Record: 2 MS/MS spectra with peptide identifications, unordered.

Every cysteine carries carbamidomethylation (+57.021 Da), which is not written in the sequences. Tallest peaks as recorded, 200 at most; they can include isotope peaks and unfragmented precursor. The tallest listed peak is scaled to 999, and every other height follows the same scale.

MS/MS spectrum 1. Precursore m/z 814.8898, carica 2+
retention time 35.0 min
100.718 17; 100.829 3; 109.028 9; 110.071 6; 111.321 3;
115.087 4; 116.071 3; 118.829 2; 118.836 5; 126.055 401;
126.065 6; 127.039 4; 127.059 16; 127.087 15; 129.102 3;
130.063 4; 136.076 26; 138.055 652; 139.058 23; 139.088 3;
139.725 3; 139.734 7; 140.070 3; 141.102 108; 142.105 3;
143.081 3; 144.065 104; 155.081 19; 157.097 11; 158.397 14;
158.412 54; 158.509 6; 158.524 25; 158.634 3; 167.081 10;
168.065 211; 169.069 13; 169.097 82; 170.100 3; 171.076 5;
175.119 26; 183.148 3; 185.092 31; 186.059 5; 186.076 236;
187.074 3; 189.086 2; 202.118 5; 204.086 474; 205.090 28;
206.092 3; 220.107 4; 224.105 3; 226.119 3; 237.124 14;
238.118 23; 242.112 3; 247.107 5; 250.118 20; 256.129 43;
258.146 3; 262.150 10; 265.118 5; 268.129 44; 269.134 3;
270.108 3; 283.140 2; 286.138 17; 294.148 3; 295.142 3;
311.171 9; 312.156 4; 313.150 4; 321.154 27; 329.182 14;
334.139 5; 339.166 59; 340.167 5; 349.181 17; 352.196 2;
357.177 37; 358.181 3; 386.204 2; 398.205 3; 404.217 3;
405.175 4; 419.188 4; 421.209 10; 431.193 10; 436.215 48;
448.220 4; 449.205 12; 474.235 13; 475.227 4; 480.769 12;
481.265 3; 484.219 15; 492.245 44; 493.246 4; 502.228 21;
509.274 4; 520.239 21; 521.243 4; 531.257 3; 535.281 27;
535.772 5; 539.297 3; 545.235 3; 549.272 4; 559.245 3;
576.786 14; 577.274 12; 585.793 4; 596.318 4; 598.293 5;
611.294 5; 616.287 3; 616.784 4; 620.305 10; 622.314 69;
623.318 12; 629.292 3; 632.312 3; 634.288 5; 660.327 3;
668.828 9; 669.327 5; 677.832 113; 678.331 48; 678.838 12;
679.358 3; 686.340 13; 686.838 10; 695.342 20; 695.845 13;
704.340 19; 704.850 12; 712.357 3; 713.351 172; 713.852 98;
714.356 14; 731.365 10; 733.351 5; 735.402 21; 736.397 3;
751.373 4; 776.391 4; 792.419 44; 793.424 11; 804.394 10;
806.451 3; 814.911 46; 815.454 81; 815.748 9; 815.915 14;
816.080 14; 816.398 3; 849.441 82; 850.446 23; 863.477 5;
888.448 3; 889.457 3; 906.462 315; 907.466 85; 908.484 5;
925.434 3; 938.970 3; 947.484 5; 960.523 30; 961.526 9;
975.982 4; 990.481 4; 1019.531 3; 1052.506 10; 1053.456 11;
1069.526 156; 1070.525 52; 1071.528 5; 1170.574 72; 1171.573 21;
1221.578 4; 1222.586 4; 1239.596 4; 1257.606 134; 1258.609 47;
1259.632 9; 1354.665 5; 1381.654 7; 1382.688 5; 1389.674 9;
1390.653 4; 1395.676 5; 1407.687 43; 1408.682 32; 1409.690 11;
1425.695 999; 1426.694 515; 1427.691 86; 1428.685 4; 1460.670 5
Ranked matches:
* APSTYGGGLSVSSSR and O-linked sugar of composition HexNAc1 (+203.079 Da), position not fixed by the fragments	strong
What each peak is: [(175.119, "y1"), (262.150, "y2"), (349.181, "y3"), (436.215, "y4"), (535.281, "y5"), (622.314, "y6"), (735.402, "y7"), (792.419, "y8"), (849.441, "y9"), (906.462, "y10"), (1069.526, "y11"), (1170.574, "y12"), (1257.606, "y13"), (677.832, "y14^2"), (169.097, "b2"), (256.129, "b3"), (357.177, "b4"), (520.239, "b5"), (804.394, "b9"), (1052.506, "y11-NH3"), (576.786, "y12-H2O^2"), (577.274, "y12-NH3^2"), (620.305, "y13-H2O^2"), (238.118, "b3-H2O"), (339.166, "b4-H2O"), (502.228, "b5-H2O"), (141.102, "a2"), (329.182, "a4"), (492.245, "a5"), (776.391, "a9"), (138.055, "HexNAc fragment"), (144.065, "HexNAc fragment"), (168.065, "HexNAc-2H2O"), (186.076, "HexNAc-H2O"), (204.086, "HexNAc"), (713.351, "Y0^2"), (1425.695, "Y0"), (157.097, "int. PS-CO"), (167.081, "int. PS-H2O"), (171.076, "int. ST-H2O"), (185.092, "int. PS"), (189.086, "int. ST"), (237.124, "int. TY-CO"), (247.107, "int. TY-H2O"), (258.146, "int. GLS"), (265.118, "int. TY"), (268.129, "int. PST-H2O"), (286.138, "int. PST"), (449.205, "int. PSTY"), (136.076, "imm. Y"), (139.058, "HexNAc fragment 13C"), (142.105, "a2 13C"), (169.069, "HexNAc-2H2O 13C"), (170.100, "b2 13C"), (205.090, "HexNAc 13C"), (206.092, "HexNAc 13C2"), (269.134, "int. PST-H2O 13C"), (340.167, "b4-H2O 13C"), (358.181, "b4 13C"), (493.246, "a5 13C"), (521.243, "b5 13C"), (623.318, "y6 13C"), (678.331, "y14^2 13C"), (678.838, "y14^2 13C2"), (713.852, "Y0^2 13C"), (714.356, "Y0^2 13C2"), (793.424, "y8 13C"), (850.446, "y9 13C"), (907.466, "y10 13C"), (1070.525, "y11 13C"), (1071.528, "y11 13C2"), (1171.573, "y12 13C"), (1258.609, "y13 13C"), (1426.694, "Y0 13C"), (1427.691, "Y0 13C2"), (1428.685, "Y0 13C3")]

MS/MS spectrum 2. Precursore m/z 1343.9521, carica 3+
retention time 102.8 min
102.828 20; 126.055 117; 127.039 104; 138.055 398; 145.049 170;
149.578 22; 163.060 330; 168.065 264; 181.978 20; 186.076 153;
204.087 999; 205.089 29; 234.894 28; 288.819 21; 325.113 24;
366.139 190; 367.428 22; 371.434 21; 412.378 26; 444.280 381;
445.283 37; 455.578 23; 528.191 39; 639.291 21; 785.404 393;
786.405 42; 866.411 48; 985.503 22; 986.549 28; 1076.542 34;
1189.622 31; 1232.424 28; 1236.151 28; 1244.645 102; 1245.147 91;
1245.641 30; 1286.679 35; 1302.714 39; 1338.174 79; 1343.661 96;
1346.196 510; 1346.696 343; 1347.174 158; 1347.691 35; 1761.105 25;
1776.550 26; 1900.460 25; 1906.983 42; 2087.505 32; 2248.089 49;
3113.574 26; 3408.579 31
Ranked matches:
* GNVISSHGNPILLN(+1540.53)SSIPEDPSIK selected as M+1	strong
Intensity explained: 71%; Bond coverage: 7 of 23; Protein match: 5'-nucleotidase (NT5E, P21589)
What each peak is: [(444.280, "y4"), (785.404, "y7"), (985.503, "y9"), (866.411, "b9"), (1076.542, "b11"), (1189.622, "b12"), (1302.714, "b13"), (138.055, "HexNAc fragment"), (168.065, "HexNAc-2H2O"), (186.076, "HexNAc-H2O"), (204.087, "HexNAc"), (366.139, "HexHexNAc"), (528.191, "Hex2HexNAc"), (1244.645, "Y0^2"), (1346.196, "Y1^2"), (205.089, "HexNAc 13C"), (445.283, "y4 13C"), (786.405, "y7 13C"), (1245.147, "Y0^2 13C"), (1245.641, "Y0^2 13C2"), (1346.696, "Y1^2 13C")]

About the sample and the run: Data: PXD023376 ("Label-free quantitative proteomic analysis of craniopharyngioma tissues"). Sample source (organism): Homo sapiens. Sample conditions: material: tumor tissue; clinical group: papillary craniopharyngioma. Proteins were cut into peptides with trypsin. Fragmentation: HCD; instrument: Q Exactive Plus.